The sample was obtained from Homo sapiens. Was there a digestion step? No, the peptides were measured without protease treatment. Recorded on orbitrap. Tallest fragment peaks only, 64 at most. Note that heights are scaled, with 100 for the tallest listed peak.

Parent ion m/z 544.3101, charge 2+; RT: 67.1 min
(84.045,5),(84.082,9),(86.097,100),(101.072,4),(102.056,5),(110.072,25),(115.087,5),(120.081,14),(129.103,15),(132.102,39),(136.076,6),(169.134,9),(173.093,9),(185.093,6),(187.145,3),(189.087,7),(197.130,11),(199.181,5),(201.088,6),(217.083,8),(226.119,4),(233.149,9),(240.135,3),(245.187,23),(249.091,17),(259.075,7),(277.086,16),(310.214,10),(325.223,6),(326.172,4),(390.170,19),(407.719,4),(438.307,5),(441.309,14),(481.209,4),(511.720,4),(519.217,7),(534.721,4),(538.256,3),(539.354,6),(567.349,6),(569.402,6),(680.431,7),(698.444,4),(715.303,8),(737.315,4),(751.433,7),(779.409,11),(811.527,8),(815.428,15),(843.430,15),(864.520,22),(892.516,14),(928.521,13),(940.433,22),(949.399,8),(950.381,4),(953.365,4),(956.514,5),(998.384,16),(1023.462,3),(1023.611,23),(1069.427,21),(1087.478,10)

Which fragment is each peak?
imm(E-H2O) at 84.045, imm(K-NH3) at 84.082, imm(L/I) at 86.097, imm(E) at 102.056, y1 at 132.102, internal PV-CO at 169.134, internal PV at 197.130, y2 at 245.187, a2 at 249.091, b2-H2O at 259.075, b2 at 277.086, internal PVL at 310.214, internal KPV at 325.223, b3-CH4SO at 326.172, b3 at 390.170, internal KPVL at 438.307, y4 at 441.309, b4 at 519.217, y5 at 569.402, y6-H2O at 680.431, y6 at 698.444, y7 at 811.527, b7 at 843.430, b8-CH4SO at 892.516, a8 at 928.521, b8 at 956.514

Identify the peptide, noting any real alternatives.
M[Oxidation]ELEKPVLI
Posterior probability: 99%

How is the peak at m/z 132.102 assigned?
At m/z 132.102 the ion is y1, which denotes the last residue (I), charge 1+.

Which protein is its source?
Phospholysine phosphohistidine inorganic pyrophosphate phosphatase (LHPP, Q9H008), residues 143 to 151.

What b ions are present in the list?
b2, b3, b4, b7 and b8.

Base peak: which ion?
m/z 86.097 represents imm(L/I), namely the immonium ion of leucine or isoleucine.